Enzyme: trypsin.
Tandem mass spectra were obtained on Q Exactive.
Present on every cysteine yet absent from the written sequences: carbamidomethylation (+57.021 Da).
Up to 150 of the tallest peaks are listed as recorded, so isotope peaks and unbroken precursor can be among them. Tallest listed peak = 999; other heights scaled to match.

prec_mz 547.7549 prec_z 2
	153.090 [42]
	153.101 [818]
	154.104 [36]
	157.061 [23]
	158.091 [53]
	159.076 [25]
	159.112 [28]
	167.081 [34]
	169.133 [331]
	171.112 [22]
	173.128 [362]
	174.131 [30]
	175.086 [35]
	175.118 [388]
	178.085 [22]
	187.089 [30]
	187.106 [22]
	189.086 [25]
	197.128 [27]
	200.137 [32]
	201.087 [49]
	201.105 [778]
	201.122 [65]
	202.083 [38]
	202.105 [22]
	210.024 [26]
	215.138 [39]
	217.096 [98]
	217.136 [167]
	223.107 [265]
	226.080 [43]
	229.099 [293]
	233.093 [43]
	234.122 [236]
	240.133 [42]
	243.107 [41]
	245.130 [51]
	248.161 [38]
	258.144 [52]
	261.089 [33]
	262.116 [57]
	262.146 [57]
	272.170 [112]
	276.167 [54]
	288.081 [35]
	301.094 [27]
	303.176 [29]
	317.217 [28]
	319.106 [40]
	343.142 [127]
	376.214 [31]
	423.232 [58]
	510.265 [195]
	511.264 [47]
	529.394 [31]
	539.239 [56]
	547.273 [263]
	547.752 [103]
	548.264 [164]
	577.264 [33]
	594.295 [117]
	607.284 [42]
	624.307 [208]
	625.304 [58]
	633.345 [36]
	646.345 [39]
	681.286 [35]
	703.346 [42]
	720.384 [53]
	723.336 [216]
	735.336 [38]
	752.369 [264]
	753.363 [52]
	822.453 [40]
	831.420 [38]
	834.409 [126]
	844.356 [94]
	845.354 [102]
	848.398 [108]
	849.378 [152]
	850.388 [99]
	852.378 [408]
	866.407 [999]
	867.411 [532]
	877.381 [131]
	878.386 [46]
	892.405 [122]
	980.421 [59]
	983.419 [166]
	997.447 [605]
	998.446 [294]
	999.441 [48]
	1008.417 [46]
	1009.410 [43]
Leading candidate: PMNQNSFTR
Conf.: secure
Other candidates: none close
Modified residues: none
Formula: C45H71N15O15S
Error: -2.0 ppm
Matched intensity: 48%
Bond coverage: 8 of 8
Order not fixed by the main ion series: none
Assigned peaks: y1-17 (158.09), y1 (175.12), a2 (201.11), int(NS) (202.08), b2 (229.10), int(NQ) (243.11), y2 (276.17), b3 (343.14), y3 (423.23), y4 (510.27), y4+i (511.26), precursor-17^2 (539.24), precursor^2 (547.75), y5-17 (607.28), y5 (624.31), y6-17 (735.34), y6 (752.37), y7-18 (848.40), y7-17 (849.38), y7-17+i (850.39), y7 (866.41), y7+i (867.41), y8-17 (980.42), y8 (997.45), y8+i (998.45), y8+2i (999.44)